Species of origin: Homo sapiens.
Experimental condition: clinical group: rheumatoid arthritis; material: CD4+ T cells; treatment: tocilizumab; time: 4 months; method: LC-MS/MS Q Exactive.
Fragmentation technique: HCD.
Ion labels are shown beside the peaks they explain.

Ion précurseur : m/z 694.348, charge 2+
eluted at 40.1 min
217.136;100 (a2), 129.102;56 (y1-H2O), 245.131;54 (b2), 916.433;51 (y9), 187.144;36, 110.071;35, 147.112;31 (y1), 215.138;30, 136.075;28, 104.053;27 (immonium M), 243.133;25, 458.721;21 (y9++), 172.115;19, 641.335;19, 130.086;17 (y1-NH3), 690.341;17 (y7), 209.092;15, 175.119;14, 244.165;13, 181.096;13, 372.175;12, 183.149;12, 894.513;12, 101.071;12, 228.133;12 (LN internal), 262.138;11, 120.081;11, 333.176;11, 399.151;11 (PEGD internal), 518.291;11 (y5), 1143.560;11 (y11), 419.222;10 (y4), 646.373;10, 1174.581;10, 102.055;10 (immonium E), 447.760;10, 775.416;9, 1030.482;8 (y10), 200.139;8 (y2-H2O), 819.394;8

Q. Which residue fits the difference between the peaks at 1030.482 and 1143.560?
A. The spacing of 113.078 matches leucine or isoleucine (L/I), whose residue mass is 113.084.

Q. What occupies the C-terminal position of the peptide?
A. Lysine, written K.

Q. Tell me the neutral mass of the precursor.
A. Computed: 1386.681 Da. Method: (m/z − 1.00728) × 2.

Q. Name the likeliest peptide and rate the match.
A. {"MILNPEGDVNSAK": "confident, 99%"}